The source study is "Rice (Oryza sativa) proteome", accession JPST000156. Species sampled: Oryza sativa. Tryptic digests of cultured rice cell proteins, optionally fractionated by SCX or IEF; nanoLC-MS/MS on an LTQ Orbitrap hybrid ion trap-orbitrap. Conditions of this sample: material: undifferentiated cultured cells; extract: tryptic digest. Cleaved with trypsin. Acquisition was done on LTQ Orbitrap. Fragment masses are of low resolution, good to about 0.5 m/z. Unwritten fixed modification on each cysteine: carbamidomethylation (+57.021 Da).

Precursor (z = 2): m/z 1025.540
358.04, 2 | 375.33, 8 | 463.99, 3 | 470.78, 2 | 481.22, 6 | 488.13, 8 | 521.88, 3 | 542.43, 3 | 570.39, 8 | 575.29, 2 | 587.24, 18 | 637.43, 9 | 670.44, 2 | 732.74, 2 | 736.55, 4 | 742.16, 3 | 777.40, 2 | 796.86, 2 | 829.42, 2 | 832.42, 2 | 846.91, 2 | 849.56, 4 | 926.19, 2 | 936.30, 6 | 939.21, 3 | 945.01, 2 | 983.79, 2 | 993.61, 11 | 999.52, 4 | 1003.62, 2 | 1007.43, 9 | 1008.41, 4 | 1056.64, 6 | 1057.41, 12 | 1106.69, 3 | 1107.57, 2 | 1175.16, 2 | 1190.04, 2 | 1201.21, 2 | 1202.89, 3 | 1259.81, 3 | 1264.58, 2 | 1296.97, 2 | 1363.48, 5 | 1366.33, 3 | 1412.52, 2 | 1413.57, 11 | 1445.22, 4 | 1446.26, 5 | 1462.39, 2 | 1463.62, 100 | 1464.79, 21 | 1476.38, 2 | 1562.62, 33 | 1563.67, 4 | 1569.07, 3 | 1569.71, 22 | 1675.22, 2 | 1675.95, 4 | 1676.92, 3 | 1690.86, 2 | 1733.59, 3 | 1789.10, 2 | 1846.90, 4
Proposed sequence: NM(ox)IIVPEMIGSIVGVYNGK, 99%
Calculated mass: 2049.0639 Da; Explained intensity: 72%; Bonds covered: 11 of 18; Observed mass: 2049.065 Da; Residues the ladder does not order: N1-I3, P6-M8, G14-V15, Y16-N17, G18-K19
Peak identities:
358.04,b3-NH3
375.33,b3
481.22,y4
488.13,b4
570.39,b5-NH3
587.24,b5
637.43,y6
736.55,y7
849.56,y8
936.30,y9
993.61,y10
1057.41,b9
1106.69,y11
1107.57,y11 iso1
1413.57,b13
1463.62,y14
1464.79,y14 iso1
1562.62,y15
1563.67,y15 iso1
1569.71,b15
1675.95,y16
1676.92,y16 iso1
1846.90,b17